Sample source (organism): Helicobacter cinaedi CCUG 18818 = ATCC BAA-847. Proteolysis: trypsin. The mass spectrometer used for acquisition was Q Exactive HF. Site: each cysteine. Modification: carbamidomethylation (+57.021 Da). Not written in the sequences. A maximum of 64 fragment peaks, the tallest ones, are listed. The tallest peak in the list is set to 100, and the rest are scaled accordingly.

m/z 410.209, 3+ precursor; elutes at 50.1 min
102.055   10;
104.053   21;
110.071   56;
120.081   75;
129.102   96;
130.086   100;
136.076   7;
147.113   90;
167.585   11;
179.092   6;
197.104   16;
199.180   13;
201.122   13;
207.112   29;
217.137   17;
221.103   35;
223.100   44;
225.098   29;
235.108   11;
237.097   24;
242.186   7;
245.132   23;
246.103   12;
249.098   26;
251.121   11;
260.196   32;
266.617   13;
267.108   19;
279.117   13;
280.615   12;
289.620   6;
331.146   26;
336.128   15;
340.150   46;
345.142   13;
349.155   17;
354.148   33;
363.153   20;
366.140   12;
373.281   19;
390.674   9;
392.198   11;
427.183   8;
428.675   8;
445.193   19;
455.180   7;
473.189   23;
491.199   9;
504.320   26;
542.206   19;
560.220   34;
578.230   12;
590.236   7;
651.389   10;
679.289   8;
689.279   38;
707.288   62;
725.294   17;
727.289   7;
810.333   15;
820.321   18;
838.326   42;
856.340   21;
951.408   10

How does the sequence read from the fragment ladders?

The precursor has m/z 410.209 and charge 3+, which gives a neutral mass of 1227.605 Da.

y fragments, read from the C-terminus, starting with one water and one proton (19.018):
y1 147.113: +128.095 = K
y2 260.196: +113.083 = L/I
y3 373.281: +113.085 = L/I
y4 504.320: +131.039 = M
y5 651.389: +147.069 = F
Last y -> MH+ (whole peptide): 577.22 = a gap, not read here

b ladder, read from the N-terminal end, beginning with a proton (1.007):
b2 267.108: +266.101 = possibly E + H
b4 491.199: +224.091 = possibly H + S
b5 578.230: +87.031 = S
b6 725.294: +147.064 = F
b7 856.340: +131.046 = M
Last b ion to whole peptide (MH+, less water): 354.26 = a gap, not read here

So far the sequence reads <gap 266.101><gap 224.091>SFMLLK, with masses in place of the unread parts. L is written for L/I.

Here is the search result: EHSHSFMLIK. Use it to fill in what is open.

- EH: calculated 266.102, observed 266.101
- SH: calculated 224.091, observed 224.091
Whole peptide: calculated 1227.607 Da, measured 1227.605.

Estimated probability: 0.99
Peak labels: 102.055 -> a(1), 104.053 -> immonium M, 110.071 -> immonium H, 120.081 -> immonium F, 129.102 -> y(1)-H2O, 130.086 -> y(1)-NH3, 147.113 -> y(1), 197.104 -> int. HS-CO, 207.112 -> int. SF-CO, 217.137 -> int. ML-CO, 225.098 -> int. HS, 235.108 -> int. SF, 237.097 -> b(4)-H2O++, 242.186 -> y(2)-H2O, 245.132 -> int. ML, 246.103 -> b(4)++, 249.098 -> b(2)-H2O, 251.121 -> int. FM-CO, 260.196 -> y(2), 267.108 -> b(2), 279.117 -> int. FM, 280.615 -> b(5)-H2O++, 289.620 -> b(5)++, 336.128 -> b(3)-H2O, 354.148 -> b(6)-H2O++, 363.153 -> b(6)++, 373.281 -> y(3), 392.198 -> int. FML, 428.675 -> b(7)++, 473.189 -> b(4)-H2O, 491.199 -> b(4), 504.320 -> y(4), 560.220 -> b(5)-H2O, 578.230 -> b(5), 651.389 -> y(5), 707.288 -> b(6)-H2O, 725.294 -> b(6), 838.326 -> b(7)-H2O, 856.340 -> b(7), 951.408 -> b(8)-H2O